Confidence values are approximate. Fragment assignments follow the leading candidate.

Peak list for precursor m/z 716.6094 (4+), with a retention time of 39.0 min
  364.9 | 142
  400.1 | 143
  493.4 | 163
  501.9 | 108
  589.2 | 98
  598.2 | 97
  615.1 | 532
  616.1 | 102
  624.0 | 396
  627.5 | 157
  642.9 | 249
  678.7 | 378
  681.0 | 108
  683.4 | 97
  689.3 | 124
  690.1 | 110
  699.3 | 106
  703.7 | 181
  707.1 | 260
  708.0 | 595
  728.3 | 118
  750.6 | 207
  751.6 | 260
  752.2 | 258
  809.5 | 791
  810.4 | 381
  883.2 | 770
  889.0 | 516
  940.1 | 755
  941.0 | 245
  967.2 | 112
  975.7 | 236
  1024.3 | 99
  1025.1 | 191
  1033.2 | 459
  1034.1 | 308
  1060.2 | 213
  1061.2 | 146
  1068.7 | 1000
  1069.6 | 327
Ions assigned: 642.9 = y11(2+) | 678.7 = y12(2+) +A | 752.2 = y13(2+) +F | 501.9 = y13(3+) | 809.5 = y14(2+) +D | 883.2 = y15(2+) +F | 589.2 = y15(3+) | 940.1 = y16(2+) +N | 975.7 = y17(2+) +A | 1033.2 = y18(2+) +D | 689.3 = y18(3+) | 1068.7 = y19(2+) +A | 750.6 = y20(3+) +I | 889.0 = y24(3+) | 615.1 = b6 | 728.3 = b7 +I | 364.9 = b7(2+) | 493.4 = b10(2+) +ADA | 598.2 = b6-17 | 616.1 = b6 M+1
First choice: AQTANEIADANFDFAAEIEESLKPIR
Estimated confidence: 0.90
Also possible: none
Mods: none | Formula: C125H195N33O44 | Theoretical neutral mass: 2862.4036 Da | Mass error: +1.7 ppm | Share of listed intensity explained: 62% | Species: Eubacterium limosum | Measured neutral mass: 2862.408 Da | Residues the ladder does not order: A1-Q2, T3-E6, A16-R26

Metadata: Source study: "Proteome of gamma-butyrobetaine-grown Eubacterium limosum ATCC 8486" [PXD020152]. Sample organism: Eubacterium limosum. Sample conditions: strain: ATCC 8486; genome: CP019962.1; material: cells; treatment: gamma-butyrobetaine as growth substrate; dose: 50 mM; medium: defined anaerobic low salt medium. Enzymatic digestion was performed using trypsin. The instrument used was Orbitrap Fusion. Fragment m/z values are accurate only to about 0.5.